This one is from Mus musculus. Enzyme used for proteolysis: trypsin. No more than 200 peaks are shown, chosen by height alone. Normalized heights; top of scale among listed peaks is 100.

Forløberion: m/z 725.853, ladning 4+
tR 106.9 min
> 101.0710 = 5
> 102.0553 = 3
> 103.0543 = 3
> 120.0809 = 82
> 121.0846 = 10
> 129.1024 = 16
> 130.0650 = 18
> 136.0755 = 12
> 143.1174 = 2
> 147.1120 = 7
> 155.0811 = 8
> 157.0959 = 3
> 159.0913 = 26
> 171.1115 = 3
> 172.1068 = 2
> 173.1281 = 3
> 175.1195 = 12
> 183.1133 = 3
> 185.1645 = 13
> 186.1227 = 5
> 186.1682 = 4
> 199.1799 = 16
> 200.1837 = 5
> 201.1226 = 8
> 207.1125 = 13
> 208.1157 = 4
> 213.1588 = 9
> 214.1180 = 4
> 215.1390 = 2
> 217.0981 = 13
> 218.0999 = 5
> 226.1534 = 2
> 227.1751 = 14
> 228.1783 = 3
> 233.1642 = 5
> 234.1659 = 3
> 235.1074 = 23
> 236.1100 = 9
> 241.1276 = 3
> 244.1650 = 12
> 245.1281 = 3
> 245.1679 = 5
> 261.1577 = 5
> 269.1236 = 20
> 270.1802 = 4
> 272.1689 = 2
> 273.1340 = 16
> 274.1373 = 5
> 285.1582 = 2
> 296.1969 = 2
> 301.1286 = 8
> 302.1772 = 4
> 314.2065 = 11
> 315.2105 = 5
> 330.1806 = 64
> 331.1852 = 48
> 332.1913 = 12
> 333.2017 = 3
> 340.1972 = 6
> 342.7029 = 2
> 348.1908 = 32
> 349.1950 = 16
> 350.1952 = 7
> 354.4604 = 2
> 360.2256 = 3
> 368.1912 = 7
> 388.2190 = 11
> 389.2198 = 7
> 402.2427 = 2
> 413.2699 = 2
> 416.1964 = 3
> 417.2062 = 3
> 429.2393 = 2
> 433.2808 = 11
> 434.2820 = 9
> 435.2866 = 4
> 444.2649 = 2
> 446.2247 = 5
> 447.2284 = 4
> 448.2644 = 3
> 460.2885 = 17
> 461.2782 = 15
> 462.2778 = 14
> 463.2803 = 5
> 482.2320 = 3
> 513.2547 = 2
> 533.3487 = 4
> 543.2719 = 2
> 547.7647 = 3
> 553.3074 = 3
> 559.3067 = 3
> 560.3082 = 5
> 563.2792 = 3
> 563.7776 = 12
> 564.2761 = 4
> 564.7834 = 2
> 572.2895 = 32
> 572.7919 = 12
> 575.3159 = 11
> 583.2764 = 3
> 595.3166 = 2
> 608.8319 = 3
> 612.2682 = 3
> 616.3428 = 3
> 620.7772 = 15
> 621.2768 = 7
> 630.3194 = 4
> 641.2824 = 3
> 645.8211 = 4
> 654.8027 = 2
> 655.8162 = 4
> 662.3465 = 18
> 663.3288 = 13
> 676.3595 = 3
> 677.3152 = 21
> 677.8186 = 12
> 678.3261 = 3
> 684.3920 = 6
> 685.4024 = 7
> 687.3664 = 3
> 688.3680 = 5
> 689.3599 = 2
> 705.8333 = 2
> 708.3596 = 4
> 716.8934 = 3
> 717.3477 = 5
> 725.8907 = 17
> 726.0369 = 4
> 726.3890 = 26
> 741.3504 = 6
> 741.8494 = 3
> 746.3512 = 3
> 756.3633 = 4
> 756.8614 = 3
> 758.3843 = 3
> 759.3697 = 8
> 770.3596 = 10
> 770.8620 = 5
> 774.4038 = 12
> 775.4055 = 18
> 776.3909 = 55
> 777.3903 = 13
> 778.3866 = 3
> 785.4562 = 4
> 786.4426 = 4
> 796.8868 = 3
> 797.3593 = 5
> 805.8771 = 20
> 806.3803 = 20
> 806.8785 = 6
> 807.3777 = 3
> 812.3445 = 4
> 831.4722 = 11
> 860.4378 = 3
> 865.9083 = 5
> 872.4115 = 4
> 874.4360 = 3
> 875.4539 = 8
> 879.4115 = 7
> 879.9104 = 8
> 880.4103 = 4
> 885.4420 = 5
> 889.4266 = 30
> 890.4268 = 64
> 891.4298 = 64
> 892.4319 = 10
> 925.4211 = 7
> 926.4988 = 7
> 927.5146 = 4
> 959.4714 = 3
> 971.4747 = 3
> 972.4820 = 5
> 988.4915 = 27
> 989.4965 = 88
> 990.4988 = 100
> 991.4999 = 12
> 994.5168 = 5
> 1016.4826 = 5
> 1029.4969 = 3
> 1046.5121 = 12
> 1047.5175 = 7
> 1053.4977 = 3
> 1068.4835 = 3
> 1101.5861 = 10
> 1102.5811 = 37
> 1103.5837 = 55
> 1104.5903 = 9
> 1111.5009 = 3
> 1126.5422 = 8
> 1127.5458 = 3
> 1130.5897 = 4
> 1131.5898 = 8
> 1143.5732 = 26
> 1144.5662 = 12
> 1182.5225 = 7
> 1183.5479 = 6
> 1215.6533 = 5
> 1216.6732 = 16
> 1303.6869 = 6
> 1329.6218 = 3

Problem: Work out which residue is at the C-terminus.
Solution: That is arginine (R).

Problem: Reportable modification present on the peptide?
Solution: No, nothing to report.

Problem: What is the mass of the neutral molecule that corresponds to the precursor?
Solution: By the relation M = (m/z − 1.00728) × 4, M is 2899.383 Da.

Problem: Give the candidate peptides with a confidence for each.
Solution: NWKPYHQDGNIWAFPGNVNSDSVVR
Probability correct: 99%

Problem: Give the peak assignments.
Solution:
* 175.1195 = y1+
* 460.2885 = y4+
* 575.3159 = y5+
* 662.3465 = y6+
* 776.3909 = y7+
* 875.4539 = y8+
* 989.4965 = y9+
* 1046.5121 = y10+
* 1143.5732 = y11+
* 572.2895 = y11++
* 645.8211 = y12++
* 301.1286 = b2+
* 620.7772 = b10++
* 677.3152 = b11++
* 770.3596 = b12++
* 805.8771 = b13++
* 879.4115 = b14++
* 758.3843 = y7-H2O+
* 759.3697 = y7-NH3+
* 971.4747 = y9-H2O+
* 972.4820 = y9-NH3+
* 1029.4969 = y10-NH3+
* 1126.5422 = y11-NH3+
* 563.2792 = y11-H2O++
* 563.7776 = y11-NH3++
* 612.2682 = b10-NH3++
* 797.3593 = b13-NH3++
* 1111.5009 = b19-NH3++
* 273.1340 = a2+
* 269.1236 = int(PGN)
* 368.1912 = int(PGNV)
* 389.2198 = int(KPY)
* 482.2320 = int(PGNVN)
* 101.0710 = imm(Q)
* 120.0809 = imm(F)
* 136.0755 = imm(Y)
* 159.0913 = imm(W)
* 121.0846 = imm(F) iso1
* 274.1373 = a2+ iso1
* 564.2761 = y11-NH3++ iso1
* 572.7919 = y11++ iso1
* 621.2768 = b10++ iso1
* 677.8186 = b11++ iso1
* 678.3261 = b11++ iso2
* 770.8620 = b12++ iso1
* 777.3903 = y7+ iso1
* 778.3866 = y7+ iso2
* 806.3803 = b13++ iso1
* 806.8785 = b13++ iso2
* 807.3777 = b13++ iso3
* 879.9104 = b14++ iso1
* 880.4103 = b14++ iso2
* 990.4988 = y9+ iso1
* 991.4999 = y9+ iso2
* 1047.5175 = y10+ iso1
* 1127.5458 = y11-NH3+ iso1
Another precursor seems to contribute: FSLLVDSQLDSPK/2 at m/z 724.88, with y1+ 147.1120, b2+ 235.1074, y2+ 244.1650, b3+ 348.1908, y4+ 446.2247, b4+ 461.2782, y5+ 559.3067, y6+ 687.3664, y8+ 889.4266, y9+ 988.4915